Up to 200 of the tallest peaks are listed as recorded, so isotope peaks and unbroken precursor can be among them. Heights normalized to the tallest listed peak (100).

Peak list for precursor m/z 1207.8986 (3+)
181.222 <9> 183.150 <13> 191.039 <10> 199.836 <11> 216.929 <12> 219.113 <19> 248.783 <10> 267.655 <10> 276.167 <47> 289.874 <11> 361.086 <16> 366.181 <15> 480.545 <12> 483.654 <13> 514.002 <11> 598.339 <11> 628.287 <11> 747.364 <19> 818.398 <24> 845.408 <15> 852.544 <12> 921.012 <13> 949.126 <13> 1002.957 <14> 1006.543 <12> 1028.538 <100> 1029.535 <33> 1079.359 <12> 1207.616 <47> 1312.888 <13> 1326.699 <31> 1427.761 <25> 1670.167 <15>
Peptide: AFFVM[Oxidation]DPDGNLIEFYSM[Oxidation]NATGLQPLAENIDTR [90%]
Modifications: oxidation on M5 and oxidation on M17 | Theoretical neutral mass: 3620.6803 Da | Mass error: -1.8 ppm | Cleavages seen: 8 of 31 | Source protein: Glutathione S-transferase, fosfomycin resistance protein, putative (CT0249, Q8KFS3) | Position in protein: 106-137 | Taxon: Chlorobaculum tepidum
Assignments:
- y2, 276.167
- y6, 747.364
- y7, 818.398
- y9, 1028.538
- y12, 1326.699
- y13, 1427.761
- b2, 219.113
- b3, 366.181
- y9 M+1, 1029.535

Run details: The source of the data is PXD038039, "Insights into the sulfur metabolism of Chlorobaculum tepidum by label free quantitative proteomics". This sample is of Chlorobaculum tepidum TLS origin. Sample conditions: material: whole cell lysate; time: 40 hours post incubation. The peptides come from proteins digested with trypsin. How were the ions fragmented? By HCD.